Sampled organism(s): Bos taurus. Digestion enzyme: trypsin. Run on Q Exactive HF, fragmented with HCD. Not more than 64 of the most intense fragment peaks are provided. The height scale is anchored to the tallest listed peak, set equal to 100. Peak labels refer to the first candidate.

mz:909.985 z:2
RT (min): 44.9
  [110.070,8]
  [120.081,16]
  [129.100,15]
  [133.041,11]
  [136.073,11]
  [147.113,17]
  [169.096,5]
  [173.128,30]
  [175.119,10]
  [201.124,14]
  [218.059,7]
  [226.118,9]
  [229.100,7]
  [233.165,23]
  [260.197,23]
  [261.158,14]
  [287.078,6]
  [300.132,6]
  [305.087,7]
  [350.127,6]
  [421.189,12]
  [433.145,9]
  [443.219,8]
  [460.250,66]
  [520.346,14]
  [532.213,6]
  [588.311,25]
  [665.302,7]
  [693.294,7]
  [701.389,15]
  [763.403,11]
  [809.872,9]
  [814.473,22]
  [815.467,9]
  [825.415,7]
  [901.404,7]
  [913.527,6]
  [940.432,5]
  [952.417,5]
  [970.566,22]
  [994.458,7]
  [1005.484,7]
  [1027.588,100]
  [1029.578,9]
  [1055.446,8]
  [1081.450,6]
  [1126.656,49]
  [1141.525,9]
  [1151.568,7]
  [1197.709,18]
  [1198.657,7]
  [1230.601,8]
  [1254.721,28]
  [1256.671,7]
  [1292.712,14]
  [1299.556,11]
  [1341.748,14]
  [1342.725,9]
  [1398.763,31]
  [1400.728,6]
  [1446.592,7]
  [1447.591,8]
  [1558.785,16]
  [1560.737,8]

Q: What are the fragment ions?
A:
120.081  imm. F
175.119  y1
218.059  internal C(cam)G
226.118  internal QP
233.165  a2
261.158  b2
421.189  b3
443.219  y4-NH3
460.250  y4
588.311  y5
665.302  a7
693.294  b7
701.389  y6
814.473  y7
970.566  y9
1005.484  b11
1027.588  y10
1126.656  y11
1197.709  y12
1254.721  y13
1341.748  y14
1398.763  y15
1558.785  y16

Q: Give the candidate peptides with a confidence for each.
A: FLC(cam)GSGAVGGVLLQPSTR
Estimated probability: 0.99

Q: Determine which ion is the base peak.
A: m/z 1027.588: y10, the last 10 residues (GGVLLQPSTR), charge 1+.